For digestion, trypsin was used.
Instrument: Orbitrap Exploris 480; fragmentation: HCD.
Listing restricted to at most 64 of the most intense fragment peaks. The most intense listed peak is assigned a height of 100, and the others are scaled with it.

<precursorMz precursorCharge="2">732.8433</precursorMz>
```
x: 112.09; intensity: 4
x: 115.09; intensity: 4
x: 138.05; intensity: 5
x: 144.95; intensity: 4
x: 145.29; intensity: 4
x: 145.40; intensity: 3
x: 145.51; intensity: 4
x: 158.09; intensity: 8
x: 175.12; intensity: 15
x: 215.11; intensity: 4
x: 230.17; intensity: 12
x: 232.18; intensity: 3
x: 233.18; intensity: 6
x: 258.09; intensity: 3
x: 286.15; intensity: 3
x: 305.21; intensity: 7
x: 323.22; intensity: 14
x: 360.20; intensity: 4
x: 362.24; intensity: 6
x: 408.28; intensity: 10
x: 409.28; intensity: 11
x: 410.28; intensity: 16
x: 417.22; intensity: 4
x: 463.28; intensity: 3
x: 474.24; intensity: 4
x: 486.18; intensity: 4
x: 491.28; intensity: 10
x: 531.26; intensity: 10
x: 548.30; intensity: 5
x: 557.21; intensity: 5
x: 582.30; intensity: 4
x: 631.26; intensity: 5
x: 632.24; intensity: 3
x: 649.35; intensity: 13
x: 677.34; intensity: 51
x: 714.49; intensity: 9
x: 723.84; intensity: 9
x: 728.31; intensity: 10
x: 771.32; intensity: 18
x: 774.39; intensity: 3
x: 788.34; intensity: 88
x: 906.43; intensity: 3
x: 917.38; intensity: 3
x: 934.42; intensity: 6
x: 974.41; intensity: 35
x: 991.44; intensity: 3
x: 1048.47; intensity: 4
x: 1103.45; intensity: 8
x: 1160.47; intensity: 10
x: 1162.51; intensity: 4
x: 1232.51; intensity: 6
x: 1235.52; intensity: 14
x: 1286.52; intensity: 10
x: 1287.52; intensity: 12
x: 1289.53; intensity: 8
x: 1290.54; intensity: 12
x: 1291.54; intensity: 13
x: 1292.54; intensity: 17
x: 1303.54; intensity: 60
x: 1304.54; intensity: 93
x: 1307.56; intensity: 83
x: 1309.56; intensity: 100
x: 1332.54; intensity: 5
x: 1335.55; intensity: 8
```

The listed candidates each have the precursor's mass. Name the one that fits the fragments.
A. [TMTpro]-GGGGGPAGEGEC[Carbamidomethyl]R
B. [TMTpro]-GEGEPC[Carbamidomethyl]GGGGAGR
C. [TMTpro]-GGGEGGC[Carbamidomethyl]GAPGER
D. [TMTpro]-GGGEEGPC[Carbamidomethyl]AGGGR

[TMTpro]-GEGEPC[Carbamidomethyl]GGGGAGR (B).

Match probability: 99%
Fragment matches:
112.09 imm R-NH3
158.09 y1-NH3
175.12 y1
215.11 y2-NH3
286.15 y3-NH3
305.21 tag ion
360.20 y4
362.24 b1
417.22 y5
463.28 a2
474.24 y6
486.18 internal PC[Carbamidomethyl]GGGG
491.28 b2
531.26 y7
548.30 b3
649.35 a4
677.34 b4
723.84 precursor-H2O^2
771.32 y9-NH3
774.39 b5
788.34 y9
906.43 a6
917.38 y10
934.42 b6
974.41 y11
991.44 b7
1048.47 b8
1103.45 y12
1162.51 b10